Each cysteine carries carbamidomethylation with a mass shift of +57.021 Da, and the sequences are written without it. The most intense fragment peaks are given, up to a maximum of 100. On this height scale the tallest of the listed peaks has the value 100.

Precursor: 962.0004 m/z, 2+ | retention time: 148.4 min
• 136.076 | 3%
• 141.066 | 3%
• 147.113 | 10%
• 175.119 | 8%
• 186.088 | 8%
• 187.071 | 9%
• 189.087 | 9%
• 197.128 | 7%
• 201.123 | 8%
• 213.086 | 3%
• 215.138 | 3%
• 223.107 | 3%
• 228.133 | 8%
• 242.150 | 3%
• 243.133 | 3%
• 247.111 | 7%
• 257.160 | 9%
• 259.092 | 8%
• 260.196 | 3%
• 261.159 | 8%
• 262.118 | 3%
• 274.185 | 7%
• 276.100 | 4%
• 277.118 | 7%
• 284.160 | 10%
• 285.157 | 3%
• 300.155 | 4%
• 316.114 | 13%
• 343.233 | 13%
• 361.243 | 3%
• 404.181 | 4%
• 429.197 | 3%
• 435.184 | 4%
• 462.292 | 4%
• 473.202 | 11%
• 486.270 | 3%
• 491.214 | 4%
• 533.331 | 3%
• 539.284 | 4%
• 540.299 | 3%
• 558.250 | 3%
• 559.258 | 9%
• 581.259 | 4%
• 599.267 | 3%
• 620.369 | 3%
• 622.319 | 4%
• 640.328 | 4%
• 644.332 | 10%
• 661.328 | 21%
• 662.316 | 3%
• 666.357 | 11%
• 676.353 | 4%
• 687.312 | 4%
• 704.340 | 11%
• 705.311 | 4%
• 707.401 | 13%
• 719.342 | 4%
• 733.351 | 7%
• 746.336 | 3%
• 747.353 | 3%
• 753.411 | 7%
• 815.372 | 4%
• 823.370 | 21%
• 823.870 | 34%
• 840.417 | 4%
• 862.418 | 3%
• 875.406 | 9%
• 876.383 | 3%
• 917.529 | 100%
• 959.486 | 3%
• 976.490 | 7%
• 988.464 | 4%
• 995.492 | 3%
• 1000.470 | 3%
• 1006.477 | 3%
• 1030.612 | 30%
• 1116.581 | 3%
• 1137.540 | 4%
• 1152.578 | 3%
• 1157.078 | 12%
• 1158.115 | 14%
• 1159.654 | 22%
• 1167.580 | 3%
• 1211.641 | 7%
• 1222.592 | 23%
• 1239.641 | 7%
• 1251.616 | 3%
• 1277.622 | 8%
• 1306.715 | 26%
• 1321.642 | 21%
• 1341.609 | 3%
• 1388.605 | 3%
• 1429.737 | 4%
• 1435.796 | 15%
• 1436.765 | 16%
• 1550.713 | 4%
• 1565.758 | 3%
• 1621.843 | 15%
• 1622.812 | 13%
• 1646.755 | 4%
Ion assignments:
y1: 147.113
y2: 260.196
y3: 361.243
y4: 462.292
y5: 533.331
y6: 620.369
y7: 707.401
y9: 917.529
y10: 1030.612
y11: 1159.654
y12: 1306.715
y15: 1621.843
b2: 189.087
b9: 1006.477
y3-H2O: 343.233
b3-H2O: 284.160
b6-H2O: 599.267
b7-H2O: 746.336
b9-H2O: 988.464
IGE internal: 300.155
GEE internal: 316.114
IGEE internal: 429.197
Top hit: TSIGEEFELPISSATTIK
Confidence: 99%
Close rivals: -
Error: -1.1 ppm | Matched intensity: 36% | Backbone bonds with an ion: 13 of 17 | Source protein: Biorientation of chromosomes in cell division protein 1-like 1 (BOD1L1, Q8NFC6) | Location: 2146-2163 | Stretches of unproven order: T1-S2, G4-E6, P10-I11

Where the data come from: Sample organism: Homo sapiens. Sample details: strain: K562; treatment: none (nuclear proteome); extract: nuclear extract, FASP digest; method: label-free, SAX fractionation; fraction: SAX pH 3. For these spectra the fragmentation method was HCD.